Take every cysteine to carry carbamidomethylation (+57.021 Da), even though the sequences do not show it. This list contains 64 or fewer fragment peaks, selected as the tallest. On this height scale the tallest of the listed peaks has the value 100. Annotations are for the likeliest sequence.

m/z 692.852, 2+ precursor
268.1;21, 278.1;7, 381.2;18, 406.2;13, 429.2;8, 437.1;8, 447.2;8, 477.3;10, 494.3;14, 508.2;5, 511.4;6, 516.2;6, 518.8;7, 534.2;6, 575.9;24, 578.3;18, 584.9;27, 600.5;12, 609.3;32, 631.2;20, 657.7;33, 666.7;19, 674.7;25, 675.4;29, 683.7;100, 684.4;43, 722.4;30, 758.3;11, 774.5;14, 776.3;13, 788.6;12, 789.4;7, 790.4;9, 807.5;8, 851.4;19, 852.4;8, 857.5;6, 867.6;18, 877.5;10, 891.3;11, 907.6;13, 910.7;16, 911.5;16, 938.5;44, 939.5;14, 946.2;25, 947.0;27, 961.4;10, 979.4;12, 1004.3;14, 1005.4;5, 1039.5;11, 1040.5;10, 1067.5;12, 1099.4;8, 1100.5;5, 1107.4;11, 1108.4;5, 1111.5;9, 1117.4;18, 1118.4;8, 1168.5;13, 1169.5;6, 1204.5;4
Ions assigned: 683.7 (precursor-18^2), 938.5 (y8), 609.3 (y5), 722.4 (y6), 584.9 (y10^2), 268.1 (y2), 851.4 (y7), 1117.4 (b10), 381.2 (y3), 494.3 (y4), 939.5 (y8 M+1), 1004.3 (b9), 776.3 (b7), 1168.5 (y10), 1067.5 (y9), 891.3 (b8), 758.3 (b7-18), 477.3 (y4-17), 1118.4 (b10 M+1), 447.2 (b4), 1099.4 (b10-18), 852.4 (y7 M+1), 429.2 (b4-18), 516.2 (b5-18), 1169.5 (y10 M+1), 1005.4 (b9 M+1), 1204.5 (b11)
Peptide: TDTESELDLISR[+6.0201], 90%
Explained intensity: 48%
Cleavages seen: 10 of 11

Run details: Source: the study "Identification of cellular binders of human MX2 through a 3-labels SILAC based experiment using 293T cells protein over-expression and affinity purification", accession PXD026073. The sample was obtained from Homo sapiens. The protease here was trypsin. Source instrument: LTQ Orbitrap Velos. Fragment tolerance: 0.5 m/z.